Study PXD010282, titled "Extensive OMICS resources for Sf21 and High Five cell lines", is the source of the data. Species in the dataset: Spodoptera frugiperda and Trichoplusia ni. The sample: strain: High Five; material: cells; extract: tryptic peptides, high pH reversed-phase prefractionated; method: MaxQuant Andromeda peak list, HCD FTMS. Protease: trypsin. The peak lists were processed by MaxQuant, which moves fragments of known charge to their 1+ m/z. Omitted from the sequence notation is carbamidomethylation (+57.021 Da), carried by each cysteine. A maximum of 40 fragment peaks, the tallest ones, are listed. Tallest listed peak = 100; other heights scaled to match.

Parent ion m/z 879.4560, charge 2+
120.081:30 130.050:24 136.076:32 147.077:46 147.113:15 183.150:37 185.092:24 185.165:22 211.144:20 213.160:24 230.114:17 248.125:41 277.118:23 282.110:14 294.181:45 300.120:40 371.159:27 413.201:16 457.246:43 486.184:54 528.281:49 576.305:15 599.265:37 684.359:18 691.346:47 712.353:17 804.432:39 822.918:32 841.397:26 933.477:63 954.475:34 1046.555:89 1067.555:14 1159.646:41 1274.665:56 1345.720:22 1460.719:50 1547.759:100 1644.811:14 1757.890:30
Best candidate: LPSDADLLELYAYFK
Certainty: 99%
Calculated monoisotopic mass: 1756.8924 Da
Share of listed intensity explained: 83%
Bonds covered: 14 of 14
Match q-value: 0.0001
From protein: Acyl-CoA-binding protein homolog (LOC113504646, A0A7E5WQ46)
Location: 20-34
Measured neutral mass: 1756.897 Da
Annotation:
120.081 30 F immonium
130.050 24 none
136.076 32 Y immonium
147.077 46 none
147.113 15 y(1)
183.150 37 a(2)
185.092 24 int. PS
185.165 22 none
211.144 20 b(2)
213.160 24 none
230.114 17 none
248.125 41 none
277.118 23 none
282.110 14 int. PSD-H2O
294.181 45 y(2)
300.120 40 int. PSD
371.159 27 int. PSDA
413.201 16 b(4)
457.246 43 y(3)
486.184 54 int. PSDAD
528.281 49 y(4)
576.305 15 none
599.265 37 b(6)
684.359 18 a(7)
691.346 47 y(5)
712.353 17 b(7)
804.432 39 y(6)
822.918 32 y(14)++
841.397 26 none
933.477 63 y(7)
954.475 34 b(9)
1046.555 89 y(8)
1067.555 14 b(10)
1159.646 41 y(9)
1274.665 56 y(10)
1345.720 22 y(11)
1460.719 50 y(12)
1547.759 100 y(13)
1644.811 14 y(14)
1757.890 30 prec